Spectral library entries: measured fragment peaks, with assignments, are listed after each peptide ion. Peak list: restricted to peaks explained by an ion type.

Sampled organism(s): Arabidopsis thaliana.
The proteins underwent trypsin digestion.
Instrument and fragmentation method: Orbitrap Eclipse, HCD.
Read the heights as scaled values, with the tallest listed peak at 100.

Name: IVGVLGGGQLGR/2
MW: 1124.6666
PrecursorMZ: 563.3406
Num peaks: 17
84.044 4 imm(Q-NH3)
86.096 70 imm(L/I)
129.102 19 int. VG-CO
157.097 5 int. VG
175.119 14 y1
185.165 76 a2
213.160 38 b2
256.166 11 int. VGV
270.182 59 b3
341.255 28 a4
369.250 18 b4
587.324 18 y6
644.348 96 y7
757.431 96 y8
856.501 9 y9
913.520 100 y10
1012.581 10 y11
Certainty: high

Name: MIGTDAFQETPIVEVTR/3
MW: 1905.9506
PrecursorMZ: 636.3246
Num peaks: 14
120.080 25 imm(F)
175.118 14 y1
183.149 18 int. PI-CO
211.144 11 int. PI
217.136 49 a2
407.242 14 y7 2+
504.277 14 y4
586.327 20 y10 2+
589.261 14 b6
603.345 42 y5
716.430 12 y6
813.481 100 y7
914.523 17 y8
1043.567 11 y9
Certainty: high

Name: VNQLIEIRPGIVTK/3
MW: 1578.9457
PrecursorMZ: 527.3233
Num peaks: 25
129.101 24 y1-H2O
147.112 41 y1
197.092 29 b2-NH3
214.118 32 b2
214.154 20 int. QL-CO
230.147 13 y2-H2O
242.147 18 int. QL
243.108 41 int. NQ
248.160 68 y2
325.148 16 b3-NH3
342.175 23 b3
356.192 17 int. NQL
442.289 47 y8 2+
506.810 59 y9 2+
563.353 100 y10 2+
614.386 27 y6
619.894 57 y11 2+
674.912 24 y12-H2O 2+
675.415 60 y12-NH3 2+
683.923 39 y12 2+
740.942 52 y13 2+
883.567 21 y8
1012.614 44 y9
1125.691 29 y10
1238.781 24 y11
Certainty: high

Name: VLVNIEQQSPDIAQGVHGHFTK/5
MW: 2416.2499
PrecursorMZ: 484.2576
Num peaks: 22
120.080 100 imm(F)
129.102 24 y1-H2O
147.112 21 y1
185.164 55 a2
213.086 75 int. PD
213.159 60 b2
248.159 27 y2
257.121 29 int. QQ
312.229 25 b3
327.202 51 int. LVN
395.230 24 y3
426.271 41 b4
441.731 30 y8 2+
469.575 26 y13 3+
497.248 44 y9-NH3 2+
541.280 92 y10 2+
589.312 28 y5
597.821 28 y11 2+
655.333 31 y12 2+
703.869 37 y13 2+
726.367 39 y6
882.449 44 y8
Certainty: high